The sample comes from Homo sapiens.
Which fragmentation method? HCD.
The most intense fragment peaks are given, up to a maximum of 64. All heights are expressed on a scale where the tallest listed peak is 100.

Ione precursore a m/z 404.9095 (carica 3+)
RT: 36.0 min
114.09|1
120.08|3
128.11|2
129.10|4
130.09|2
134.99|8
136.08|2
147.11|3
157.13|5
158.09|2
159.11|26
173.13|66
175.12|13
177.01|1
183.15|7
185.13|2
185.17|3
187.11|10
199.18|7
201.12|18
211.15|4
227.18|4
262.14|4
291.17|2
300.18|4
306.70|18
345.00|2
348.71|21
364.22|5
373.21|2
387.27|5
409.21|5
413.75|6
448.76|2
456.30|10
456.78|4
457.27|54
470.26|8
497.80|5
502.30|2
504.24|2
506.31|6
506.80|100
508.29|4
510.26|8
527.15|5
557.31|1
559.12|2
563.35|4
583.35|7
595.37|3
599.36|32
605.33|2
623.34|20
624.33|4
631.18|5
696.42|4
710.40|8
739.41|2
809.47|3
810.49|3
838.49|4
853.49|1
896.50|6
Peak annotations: 175.12: y1 +R, 456.30: y4 +PAL, 306.70: y5^2+ +R, 364.22: y6^2+ +N[Deamidated], 413.75: y7^2+ +V, 457.27: y8^2+ +S, 506.80: y9^2+ +V, 563.35: y10^2+ +L, 201.12: b2 +SL, 158.09: y1-NH3, 595.37: y5-NH3, 710.40: y6-NH3, 809.47: y7-NH3, 896.50: y8-NH3, 448.76: y8-NH3^2+, 497.80: y9-H2O^2+, 739.41: b7-H2O, 173.13: a2, 157.13: internal AL-CO, 159.11: internal VS-CO, 185.13: internal AL, 187.11: internal VS
Proposed peptide: SLVSVN[Deamidated]RPALR
Probability correct: 99%
Close rivals: n/a
Modifications: deamidation on N6 | Formula: C52H93N17O16 | Calculated mass: 1211.6986 Da | Precursor mass error: +6.6 ppm | Explained intensity: 63% | Bonds covered: 8 of 10 | Source protein: Cadherin-related family member 5 (CDHR5, Q9HBB8) | Organism: Homo sapiens | Measured neutral mass: 1211.707 Da | Residues whose order the peaks leave open: P8-L10